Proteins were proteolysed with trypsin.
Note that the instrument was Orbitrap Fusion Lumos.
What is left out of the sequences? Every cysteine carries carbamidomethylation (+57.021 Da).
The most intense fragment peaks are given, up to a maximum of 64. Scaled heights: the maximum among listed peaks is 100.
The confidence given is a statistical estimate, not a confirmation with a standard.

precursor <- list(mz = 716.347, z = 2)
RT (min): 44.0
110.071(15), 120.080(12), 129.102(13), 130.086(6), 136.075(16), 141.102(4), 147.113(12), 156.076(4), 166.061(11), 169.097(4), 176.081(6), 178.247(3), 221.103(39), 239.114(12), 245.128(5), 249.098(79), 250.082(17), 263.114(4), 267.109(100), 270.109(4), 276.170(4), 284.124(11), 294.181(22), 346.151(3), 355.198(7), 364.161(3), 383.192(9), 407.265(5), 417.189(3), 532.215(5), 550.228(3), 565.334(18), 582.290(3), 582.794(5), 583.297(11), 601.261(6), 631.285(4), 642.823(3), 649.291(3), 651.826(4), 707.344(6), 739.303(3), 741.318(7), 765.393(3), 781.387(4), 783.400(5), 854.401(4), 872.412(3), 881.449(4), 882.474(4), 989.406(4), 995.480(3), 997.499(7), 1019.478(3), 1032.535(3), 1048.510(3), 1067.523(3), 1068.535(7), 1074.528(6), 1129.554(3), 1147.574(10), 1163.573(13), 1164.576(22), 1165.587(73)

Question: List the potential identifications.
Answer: {"EHPADVW[+31.9898]GTIFK": "90%"}

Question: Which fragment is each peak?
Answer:
H immonium: 110.071
F immonium: 120.080
y1-H2O: 129.102
y1-NH3: 130.086
PA-CO internal: 141.102
y1: 147.113
PA internal: 169.097
a2: 239.114
b2-H2O: 249.098
b2: 267.109
y2-H2O: 276.170
PAD internal: 284.124
y2: 294.181
b3-H2O: 346.151
b3: 364.161
PADV internal: 383.192
y3: 407.265
b4-H2O: 417.189
b5-H2O: 532.215
b5: 550.228
y5: 565.334
y10^2+: 583.297
PADVW[+31.9898] internal: 601.261
b6-H2O: 631.285
y11-H2O^2+: 642.823
b6: 649.291
y11^2+: 651.826
precursor-H2O^2+: 707.344
y6-H2O: 765.393
y6: 783.400
y7: 882.474
y8: 997.499
y9: 1068.535
y10-H2O: 1147.574
y10: 1165.587

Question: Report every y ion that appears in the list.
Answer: y1, y2, y3, y5, y6, y7, y8, y9, y10 and y11.

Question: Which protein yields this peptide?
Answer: MotA/TolQ/ExbB proton channel family protein (CLI71_07610, A0A0H5B5E1), residues 55 to 66 (other genes whose proteins hold it: 1).